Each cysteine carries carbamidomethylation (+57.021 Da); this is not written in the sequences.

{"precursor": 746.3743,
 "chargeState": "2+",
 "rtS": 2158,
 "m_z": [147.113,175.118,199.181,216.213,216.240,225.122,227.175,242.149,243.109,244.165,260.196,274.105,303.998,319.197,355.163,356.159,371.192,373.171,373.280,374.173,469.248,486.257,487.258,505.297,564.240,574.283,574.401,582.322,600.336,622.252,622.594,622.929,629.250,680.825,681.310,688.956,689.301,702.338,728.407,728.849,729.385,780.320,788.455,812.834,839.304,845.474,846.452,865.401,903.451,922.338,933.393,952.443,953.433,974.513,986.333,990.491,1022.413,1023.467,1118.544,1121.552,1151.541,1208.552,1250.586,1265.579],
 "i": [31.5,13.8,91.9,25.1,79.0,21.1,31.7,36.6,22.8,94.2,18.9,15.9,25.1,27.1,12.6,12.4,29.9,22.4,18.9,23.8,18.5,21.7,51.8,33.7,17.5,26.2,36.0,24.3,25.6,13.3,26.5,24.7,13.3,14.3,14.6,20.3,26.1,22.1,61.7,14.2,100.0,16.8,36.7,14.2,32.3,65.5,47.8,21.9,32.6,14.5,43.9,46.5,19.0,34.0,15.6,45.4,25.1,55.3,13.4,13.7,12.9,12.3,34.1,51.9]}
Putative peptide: LLGGQASYQSAGDPK (very strong)
Modifications: none | Share of listed intensity explained: 30% | Bond coverage: 11 of 14 | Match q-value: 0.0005
Assigned peaks: 244.165 -> y2, 199.181 -> a2, 1023.467 -> y10, 1265.579 -> y13, 487.258 -> y5, 952.443 -> y9, 227.175 -> b2, 147.113 -> y1, 574.283 -> y6, 702.338 -> y7, 865.401 -> y8, 469.248 -> y5-H2O, 681.310 -> y14-NH3²⁺, 680.825 -> y14-H2O²⁺, 1151.541 -> y11, 1208.552 -> y12
Apparently also in the isolation window: GANDFM[Oxidation]CDEMER (2+, m/z 745.77): 175.118 -> y1, 243.109 -> b3, 564.240 -> y4, 839.304 -> y6, 986.333 -> y7

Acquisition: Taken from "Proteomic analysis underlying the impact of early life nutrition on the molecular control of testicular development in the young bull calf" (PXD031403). Sample origin: Bos taurus. The sample: material: testes parenchyma. enzyme=trypsin. Acquisition details: instrument Q Exactive, fragmentation HCD.